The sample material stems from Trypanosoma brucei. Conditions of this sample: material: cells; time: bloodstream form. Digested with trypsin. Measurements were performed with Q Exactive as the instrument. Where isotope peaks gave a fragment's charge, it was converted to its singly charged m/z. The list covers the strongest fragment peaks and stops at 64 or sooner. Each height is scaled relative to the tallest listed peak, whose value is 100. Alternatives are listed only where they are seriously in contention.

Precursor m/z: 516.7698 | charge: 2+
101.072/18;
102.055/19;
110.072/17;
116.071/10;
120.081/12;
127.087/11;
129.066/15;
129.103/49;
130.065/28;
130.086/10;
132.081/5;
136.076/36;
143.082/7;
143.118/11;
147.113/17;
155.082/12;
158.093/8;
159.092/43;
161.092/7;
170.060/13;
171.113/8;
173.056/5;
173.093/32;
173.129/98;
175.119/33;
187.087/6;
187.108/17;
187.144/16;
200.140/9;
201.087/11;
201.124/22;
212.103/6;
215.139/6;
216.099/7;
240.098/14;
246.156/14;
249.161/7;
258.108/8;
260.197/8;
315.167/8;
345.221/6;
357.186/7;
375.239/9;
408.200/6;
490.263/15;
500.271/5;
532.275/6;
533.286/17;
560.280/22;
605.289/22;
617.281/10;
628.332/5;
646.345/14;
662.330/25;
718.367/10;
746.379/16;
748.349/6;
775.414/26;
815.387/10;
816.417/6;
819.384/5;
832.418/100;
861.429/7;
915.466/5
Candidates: {"TVNIDDLSR": "99%"}
Modifications: none; Molecular formula: C42H73N13O17; Monoisotopic mass: 1031.5247 Da; Mass error: +0.3 ppm; Cleavages seen: 6 of 8; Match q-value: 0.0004; Protein match: Proteasome regulatory ATPase subunit 6 (Tb10.6k15.0580, Q38A02); Species: Trypanosoma brucei
Annotated peaks:
832.418  y7
173.129  a2
175.119  y1
605.289  y5
201.124  b2
490.263  y4
815.387  y7-NH3
375.239  y3
158.093  y1-NH3
315.167  b3
408.200  y7-NH3^2